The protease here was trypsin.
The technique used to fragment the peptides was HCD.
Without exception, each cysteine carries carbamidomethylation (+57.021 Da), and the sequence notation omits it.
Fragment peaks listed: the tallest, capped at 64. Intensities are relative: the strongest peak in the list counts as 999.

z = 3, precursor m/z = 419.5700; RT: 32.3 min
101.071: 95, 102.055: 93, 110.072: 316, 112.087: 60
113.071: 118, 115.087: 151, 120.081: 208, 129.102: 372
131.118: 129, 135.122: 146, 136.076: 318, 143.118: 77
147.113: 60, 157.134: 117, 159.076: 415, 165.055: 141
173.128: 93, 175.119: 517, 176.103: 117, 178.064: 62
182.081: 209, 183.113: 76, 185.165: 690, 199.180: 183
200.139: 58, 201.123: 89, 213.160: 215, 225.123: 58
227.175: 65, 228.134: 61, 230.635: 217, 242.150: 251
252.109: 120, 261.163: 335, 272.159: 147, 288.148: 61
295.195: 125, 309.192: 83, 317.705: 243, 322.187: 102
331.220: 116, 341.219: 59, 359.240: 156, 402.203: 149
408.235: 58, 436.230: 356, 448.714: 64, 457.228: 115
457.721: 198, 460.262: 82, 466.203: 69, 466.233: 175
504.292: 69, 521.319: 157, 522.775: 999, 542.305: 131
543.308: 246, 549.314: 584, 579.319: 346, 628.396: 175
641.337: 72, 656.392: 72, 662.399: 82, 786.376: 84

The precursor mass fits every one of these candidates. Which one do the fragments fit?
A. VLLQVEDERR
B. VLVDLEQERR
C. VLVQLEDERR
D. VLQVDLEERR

(A)
Number of matched b and y ions: 10 for A, 7 for B, 8 for C and 8 for D.

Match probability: 99%
What each peak is: 101.071 immonium Q | 102.055 immonium E | 112.087 immonium R-NH3 | 175.119 y1+ | 185.165 a2+ | 213.160 b2+ | 230.635 y3++ | 288.148 y4++ | 331.220 y2+ | 341.219 LQV internal | 402.203 y6++ | 457.228 y7-H2O++ | 457.721 y7-NH3++ | 460.262 y3+ | 466.233 y7++ | 522.775 y8++ | 579.319 y9++ | 786.376 y6-NH3+